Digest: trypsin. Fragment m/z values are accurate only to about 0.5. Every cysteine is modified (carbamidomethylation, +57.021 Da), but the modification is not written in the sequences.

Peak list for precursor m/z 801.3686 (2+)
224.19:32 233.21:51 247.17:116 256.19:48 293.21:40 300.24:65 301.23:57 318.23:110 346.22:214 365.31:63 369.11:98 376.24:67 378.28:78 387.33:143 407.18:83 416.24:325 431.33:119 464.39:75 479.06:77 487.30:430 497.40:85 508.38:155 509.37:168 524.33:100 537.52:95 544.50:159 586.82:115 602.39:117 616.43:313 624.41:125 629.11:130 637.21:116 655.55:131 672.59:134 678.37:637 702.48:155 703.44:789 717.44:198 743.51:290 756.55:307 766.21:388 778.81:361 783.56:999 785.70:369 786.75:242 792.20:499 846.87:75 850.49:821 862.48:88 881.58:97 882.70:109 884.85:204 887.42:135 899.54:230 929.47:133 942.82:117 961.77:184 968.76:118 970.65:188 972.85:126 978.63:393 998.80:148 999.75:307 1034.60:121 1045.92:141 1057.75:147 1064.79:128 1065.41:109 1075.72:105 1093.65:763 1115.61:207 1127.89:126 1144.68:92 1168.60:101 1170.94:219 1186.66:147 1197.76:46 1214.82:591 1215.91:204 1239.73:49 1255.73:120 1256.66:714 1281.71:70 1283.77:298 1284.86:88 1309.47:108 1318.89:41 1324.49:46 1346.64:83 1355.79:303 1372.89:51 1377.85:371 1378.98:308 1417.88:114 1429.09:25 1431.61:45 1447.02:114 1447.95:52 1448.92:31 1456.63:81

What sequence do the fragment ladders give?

The precursor at m/z 801.3686, charge 2+, has a neutral mass of 1600.723 Da.

Reading from the C-terminal end, the y series starts at water plus a proton (19.018):
y? 256.19: +237.17 = an unassigned stretch
y? 416.24: +160.05 = C(+57.02)
y? 487.30: +71.06 = A
y? 616.43: +129.13 = E
y? 703.44: +87.01 = S
y? 850.49: +147.05 = F
y? 978.63: +128.14 = K/Q
y? 1093.65: +115.02 = D
y? 1256.66: +163.01 = Y
y? 1355.79: +99.13 = V
MH+ - last y ion: 245.94 = possibly D + M, or F + V, or M(+15.99) + V (order not shown)

The b series goes from the N-terminus, and its starting value is a proton (1.007):
b2 247.17: +246.16 = possibly D + M, or F + V, or M(+15.99) + V (order not shown)
b3 346.22: +99.05 = V
b4 509.37: +163.15 = Y
b5 624.41: +115.04 = D
b7 899.54: +275.13 = possibly C(+57.02) + D, or F + K/Q, or K/Q + M(+15.99) (order not shown)
b9 1115.61: +216.07 = possibly D + T, or E + S (order not shown)
b10 1186.66: +71.05 = A
b11 1346.64: +159.98 = C(+57.02)
b12 1417.88: +71.24 = A
Remaining mass between the last b ion and MH+ - H2O: 165.84 = an unassigned stretch

From these steps alone: [246.16 Da]VYD(K/Q)FSEACA[165.84 Da].

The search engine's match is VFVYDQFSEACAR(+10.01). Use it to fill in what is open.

246.16 = VF (calculated 246.137)
165.84 = R(+10.01) (calculated 166.109)
Calculated mass 1600.722 Da; observed 1600.723 Da.

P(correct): 99%
Ions assigned:
  256.19 y(2)+
  416.24 y(3)+
  487.30 y(4)+
  616.43 y(5)+
  703.44 y(6)+
  850.49 y(7)+
  978.63 y(8)+
  1093.65 y(9)+
  1256.66 y(10)+
  629.11 y(10)++
  1355.79 y(11)+
  678.37 y(11)++
  247.17 b(2)+
  346.22 b(3)+
  509.37 b(4)+
  624.41 b(5)+
  899.54 b(7)+
  1115.61 b(9)+
  1186.66 b(10)+
  1346.64 b(11)+
  1417.88 b(12)+
  1239.73 y(10)-NH3+
  881.58 b(7)-H2O+
  1168.60 b(10)-H2O+
  792.20 precursor-H2O++